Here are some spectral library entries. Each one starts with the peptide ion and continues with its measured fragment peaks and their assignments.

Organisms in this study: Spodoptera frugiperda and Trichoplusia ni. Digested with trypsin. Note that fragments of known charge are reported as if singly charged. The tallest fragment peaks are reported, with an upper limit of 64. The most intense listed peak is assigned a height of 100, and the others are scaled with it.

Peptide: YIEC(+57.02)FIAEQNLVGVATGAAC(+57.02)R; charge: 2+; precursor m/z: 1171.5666
    120.081  16.4 [F immonium]
    133.043  4.9 [C(cam) immonium]
    136.076  20.4 [Y immonium]
    175.119  18.1 [y1]
    215.140  4.8 [int IE-CO]
    233.165  6.2 [int FI-CO]
    243.134  5.9 [int IE]
    249.160  35.1 [a2]
    261.160  10.0 [int FI]
    272.070  8.4 [int EC(+57.02)-H2O]
    277.155  23.3 [b2]
    280.110  7.4 [int C(+57.02)F-CO]
    290.080  14.9 [int EC(+57.02)]
    308.106  16.0 [int C(+57.02)F]
    318.121  5.2 [y2-NH3]
    332.197  4.2 [int FIA]
    335.149  8.3 [y2]
    346.140  7.9
    379.201  3.8
    403.164  7.6 [int IEC(+57.02)]
    406.191  25.5
    419.139  14.4 [int EC(+57.02)F-H2O]
    421.190  17.3 [int C(+57.02)FI]
    424.223  4.3
    437.148  19.6 [int EC(+57.02)F]
    471.169  4.7
    475.218  5.9
    477.225  5.9 [y4]
    493.243  4.5
    504.228  3.8
    522.240  4.1
    532.221  7.8
    534.246  23.6 [y5]
    550.233  8.7 [int IEC(+57.02)F]
    556.268  4.3
    566.224  6.1 [b4]
    600.213  5.1
    603.260  4.7
    621.278  13.9
    635.292  25.8 [y6]
    668.274  4.8
    685.295  5.8
    706.329  65.5 [y7]
    713.299  12.7 [b5]
    784.337  4.3
    805.401  12.3 [y8]
    826.382  5.3 [b6]
    845.401  3.9 [y9-NH3]
    862.419  100.0 [y9]
    961.487  47.5 [y10]
    1074.573  20.2 [y11]
    1092.466  9.5
    1188.615  35.4 [y12]
    1299.645  11.1 [y13-NH3]
    1316.674  32.3 [y13]
    1318.661  4.3
    1427.713  3.6 [y14-H2O]
    1428.703  5.3 [y14-NH3]
    1445.714  47.4 [y14]
    1499.728  7.7 [y15-NH3]
    1516.753  87.4 [y15]
    1629.841  20.8 [y16]
    1776.911  3.9 [y17]
    1777.883  4.0
Estimated probability: 0.99

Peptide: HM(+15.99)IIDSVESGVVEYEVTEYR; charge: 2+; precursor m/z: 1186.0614
    110.072  92.1 [H immonium]
    120.081  13.4
    129.102  9.3
    136.076  12.1 [Y immonium]
    141.102  11.9
    147.113  8.7
    169.097  27.4
    175.119  22.3 [y1]
    193.108  40.7
    204.076  34.6
    221.103  81.8 [b2-CH4SO]
    233.131  13.3 [int M(+15.99)I-CO]
    261.127  12.8 [int M(+15.99)I]
    282.181  13.3
    284.124  18.7
    285.101  100.0 [b2]
    316.177  53.9
    334.187  51.5 [b3-CH4SO]
    338.182  39.3 [y2]
    355.162  8.3
    367.161  8.4
    374.210  8.6 [int M(+15.99)II]
    380.176  16.7 [b3-H2O]
    385.171  19.8
    396.224  22.0
    398.186  38.3 [b3]
    402.270  13.2
    419.275  9.3
    447.270  14.3 [b4-CH4SO]
    483.277  8.6 [a4]
    498.257  15.7
    511.270  20.6 [b4]
    517.299  12.3
    562.299  27.3 [b5-CH4SO]
    568.274  14.0 [y4]
    569.291  8.2
    595.264  8.1
    612.300  19.0
    626.294  24.4 [b5]
    649.328  8.7 [y5-H2O]
    667.338  18.8 [y5]
    794.388  8.9 [b7-H2O]
    796.383  12.9 [y6]
    877.437  13.9 [b8-CH4SO]
    909.467  8.1
    959.446  32.1 [y7]
    1088.486  25.4 [y8]
    1192.586  44.5
    1263.612  15.3
    1286.632  9.8 [y10]
    1343.652  34.7 [y11]
    1430.678  57.8 [y12]
    1541.717  9.7 [y13-H2O]
    1559.723  64.7 [y13]
    1658.797  27.4 [y14]
    1745.822  65.3 [y15]
    1760.873  15.4
    1842.836  8.5 [y16-H2O]
    1860.853  64.7 [y16]
    1973.941  39.9 [y17]
    2087.039  18.9 [y18]
    2170.057  9.9 [y19-CH4SO]
    2289.104  27.0
    2307.112  44.4
Estimated probability: 0.98

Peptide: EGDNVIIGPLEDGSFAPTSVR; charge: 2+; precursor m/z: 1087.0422
    120.081  1.9 [F immonium]
    136.076  1.8
    175.119  8.4 [y1]
    186.123  2.8 [int NV-CO]
    199.181  2.0 [int II-CO]
    213.160  1.9 [int VI]
    214.118  6.0 [int NV]
    227.176  1.8 [int II]
    230.077  3.8 [int DN]
    284.088  4.1 [b3-H2O]
    284.124  2.2
    287.099  3.8 [int GDN]
    302.098  2.0 [b3]
    327.203  4.5 [int NVI]
    329.146  2.6 [int DNV]
    353.109  4.6
    356.146  2.1
    358.173  3.3
    361.220  2.2 [y3]
    370.134  3.6
    380.120  2.2
    381.106  1.9
    386.167  7.5 [int GDNV]
    398.131  9.5 [b4-H2O]
    399.113  4.7 [b4-NH3]
    415.183  2.2 [int LEDG]
    416.140  6.7 [b4]
    434.166  2.6
    452.176  12.2
    454.234  2.3
    469.205  5.9
    470.189  13.0
    480.173  3.1
    484.203  3.0
    487.214  9.5 [a5]
    497.199  25.2 [b5-H2O]
    498.187  17.5 [b5-NH3]
    515.210  21.3 [b5]
    529.229  2.1
    542.296  3.2 [y5-NH3]
    559.320  16.2 [y5]
    565.261  6.9
    583.272  14.3 [y11²⁺]
    593.256  3.1
    600.297  4.5 [a6]
    610.284  3.6 [b6-H2O]
    611.266  6.7 [b6-NH3]
    628.293  11.3 [b6]
    630.359  6.7 [y6]
    668.291  1.8
    696.357  2.4
    724.354  2.1 [b7-NH3]
    741.375  2.5 [b7]
    777.427  3.3 [y7]
    921.479  39.9 [y9]
    1036.504  10.2 [y10]
    1165.550  7.7 [y11]
    1375.686  40.0 [y13]
    1414.712  2.4
    1415.696  4.5
    1432.706  100.0 [y14]
    1545.788  49.1 [y15]
    1658.877  15.9 [y16]
    1660.856  3.5
Estimated probability: 0.99

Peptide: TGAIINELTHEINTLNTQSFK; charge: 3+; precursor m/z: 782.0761
    110.072  39.2 [H immonium]
    120.081  51.7 [F immonium]
    129.102  38.0 [y1-H2O]
    130.086  19.8 [y1-NH3]
    131.082  11.8 [a2]
    136.076  32.8
    143.118  7.0
    147.113  34.8 [y1]
    157.133  18.0 [int AI-CO]
    159.077  80.1 [b2]
    171.113  7.8
    174.055  7.4
    175.119  25.3
    183.056  10.2
    183.149  16.7
    185.092  16.0
    185.128  6.2 [int AI]
    197.128  9.3 [int LT-H2O]
    198.087  6.3 [int NT-H2O]
    199.180  23.9 [int II-CO]
    200.140  8.5 [int IN-CO]
    201.124  8.6
    211.144  13.9
    212.104  8.2 [b3-H2O]
    214.155  6.5
    215.139  12.7 [int LT]
    216.098  12.8 [int NT]
    227.175  13.7 [int II]
    228.135  12.6 [int IN]
    230.113  100.0 [b3]
    239.114  9.3 [int TH]
    242.151  9.4 [int GAI]
    243.133  12.2 [int EL]
    244.093  17.1 [int NE]
    244.165  10.1
    249.160  10.0
    294.181  13.4 [y2]
    298.175  10.3
    315.203  28.7 [a4]
    343.197  24.5 [b4]
    357.177  15.6 [int INE]
    359.192  10.0
    361.200  7.1
    368.156  6.5 [int THE]
    381.215  18.4 [y3]
    432.139  12.5
    610.316  7.4 [y5]
    690.360  15.5
    724.354  22.7
    803.439  9.4
    837.421  24.5
    936.469  6.9 [y16-NH3²⁺]
    938.490  9.3 [y8]
    945.492  8.9
    950.487  8.9
    993.469  15.2
    1002.515  6.5
    1052.540  21.3 [y9]
    1106.554  9.4
    1165.621  20.3 [y10]
    1294.667  14.5 [y11]
    1337.625  8.5
    1431.722  12.4 [y12]
    2002.036  14.0 [y17]
Estimated probability: 0.99

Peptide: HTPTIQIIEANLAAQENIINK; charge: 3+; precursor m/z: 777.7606
    110.072  31.0 [H immonium]
    120.081  62.5
    129.102  33.5 [y1-H2O]
    130.086  15.9 [y1-NH3]
    133.043  14.8
    136.076  35.5
    147.113  31.0 [y1]
    159.092  14.5
    162.022  13.7
    171.149  11.8
    173.128  8.4
    175.119  26.0
    179.049  100.0
    185.165  16.7
    199.144  8.4
    199.181  11.4
    200.103  8.9
    200.139  10.6
    201.123  12.8
    213.160  33.4
    215.139  15.2
    226.119  8.8
    228.134  13.4
    233.165  16.3
    239.114  29.4 [b2]
    243.133  17.5
    249.160  15.3
    283.139  12.0
    292.132  50.0
    305.129  11.7
    312.228  18.2
    318.181  21.0
    322.155  24.1
    350.150  10.9
    357.176  11.1 [int ENI]
    372.193  8.0
    374.241  21.9 [y3]
    517.255  19.9
    521.306  41.4
    535.263  9.4
    550.298  11.7 [b5]
    556.272  8.5
    569.267  14.2
    601.368  9.8 [y5]
    660.345  9.9 [b6-H2O]
    672.395  9.4
    678.357  62.6 [b6]
    730.413  8.7 [y6]
    750.426  10.9
    773.431  17.6 [b7-H2O]
    791.442  79.1 [b7]
    841.447  9.3 [y7-NH3]
    880.397  8.5
    904.527  44.8 [b8]
    929.506  28.9 [y8]
    960.454  11.4
    993.500  8.7
    1000.546  25.5 [y9]
    1033.574  8.1 [b9]
    1094.547  19.2
    1104.599  9.5 [b10]
    1150.620  11.7
    1207.632  19.7
    1218.647  18.5 [b11]
Estimated probability: 0.99